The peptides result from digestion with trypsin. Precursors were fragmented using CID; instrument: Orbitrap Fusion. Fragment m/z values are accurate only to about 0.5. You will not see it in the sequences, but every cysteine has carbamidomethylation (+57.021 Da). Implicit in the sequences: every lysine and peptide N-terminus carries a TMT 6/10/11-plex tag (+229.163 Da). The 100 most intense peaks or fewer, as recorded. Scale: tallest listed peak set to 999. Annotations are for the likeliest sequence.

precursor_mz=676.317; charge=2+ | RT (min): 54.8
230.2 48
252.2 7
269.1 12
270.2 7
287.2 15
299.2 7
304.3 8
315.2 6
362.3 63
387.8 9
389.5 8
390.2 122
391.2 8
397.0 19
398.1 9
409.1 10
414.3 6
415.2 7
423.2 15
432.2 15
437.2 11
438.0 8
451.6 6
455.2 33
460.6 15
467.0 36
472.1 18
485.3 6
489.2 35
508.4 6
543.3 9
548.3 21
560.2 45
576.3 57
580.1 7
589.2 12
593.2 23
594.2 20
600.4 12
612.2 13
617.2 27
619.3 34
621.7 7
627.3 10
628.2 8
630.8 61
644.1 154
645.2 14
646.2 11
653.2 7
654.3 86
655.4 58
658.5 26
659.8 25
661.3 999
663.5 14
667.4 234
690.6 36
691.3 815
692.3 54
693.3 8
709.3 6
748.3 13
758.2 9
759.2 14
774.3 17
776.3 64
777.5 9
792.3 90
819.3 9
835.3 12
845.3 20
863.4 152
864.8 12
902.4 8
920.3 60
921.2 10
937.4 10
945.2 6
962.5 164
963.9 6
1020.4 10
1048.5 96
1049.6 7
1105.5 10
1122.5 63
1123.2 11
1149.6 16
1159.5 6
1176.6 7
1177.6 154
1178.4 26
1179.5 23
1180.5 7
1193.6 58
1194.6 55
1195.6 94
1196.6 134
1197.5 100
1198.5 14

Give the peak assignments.
489.2 → y_4
560.2 → y_5 +A
661.3 → y_6 +T
776.3 → y_7 +D
962.5 → y_8 +W
390.2 → b_1 +C
576.3 → b_2 +W
691.3 → b_3 +D
792.3 → b_4 +T
863.4 → b_5 +A
920.3 → b_6 +G
1048.5 → b_7 +Q
1177.6 → b_8 +E
362.3 → a_1
548.3 → a_2
667.4 → p-H2O 2+
391.2 → b_1 13C
692.3 → b_3 13C
921.2 → b_6 13C
1049.6 → b_7 13C
1178.4 → b_8 13C

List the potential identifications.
{"CWDTAGQER": 0.99}

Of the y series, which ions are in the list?
y4, y5, y6, y7 and y8.